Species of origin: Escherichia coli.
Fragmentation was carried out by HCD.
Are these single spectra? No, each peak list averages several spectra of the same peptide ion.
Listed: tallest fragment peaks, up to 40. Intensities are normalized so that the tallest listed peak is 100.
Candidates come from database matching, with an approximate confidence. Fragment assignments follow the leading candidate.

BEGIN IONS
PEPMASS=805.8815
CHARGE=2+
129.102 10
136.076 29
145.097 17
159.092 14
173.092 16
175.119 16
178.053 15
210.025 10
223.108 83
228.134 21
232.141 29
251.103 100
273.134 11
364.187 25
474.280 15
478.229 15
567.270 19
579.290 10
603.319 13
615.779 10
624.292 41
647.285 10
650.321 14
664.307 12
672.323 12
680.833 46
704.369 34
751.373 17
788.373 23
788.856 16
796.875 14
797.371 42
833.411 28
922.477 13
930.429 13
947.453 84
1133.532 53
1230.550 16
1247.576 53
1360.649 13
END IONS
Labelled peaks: 175.119: y1+ +R, 232.141: y2+ +G, 474.280: y4+ +NK, 603.319: y5+ +E, 704.369: y6+ +T, 833.411: y7+ +E, 947.453: y8+ +N, 1133.532: y9+ +W, 567.270: y9++, 1247.576: y10+ +N, 624.292: y10++, 1360.649: y11+ +L, 680.833: y11++, 251.103: b2+ +SY, 364.187: b3+ +L, 478.229: b4+ +N, 664.307: b5+ +W, 930.429: y8-NH3+, 1230.550: y10-NH3+, 615.779: y10-NH3++, 672.323: y11-NH3++, 647.285: b5-NH3+, 223.108: a2+, 796.875: precursor-H2O++, 797.371: precursor-NH3++, 228.134: internal LN, 136.076: Imm-Y, 159.092: Imm-W
Ranking: {"SYLNWNETENKGR": "confident"}
Modifications: none
Molecular formula: C69H103N21O24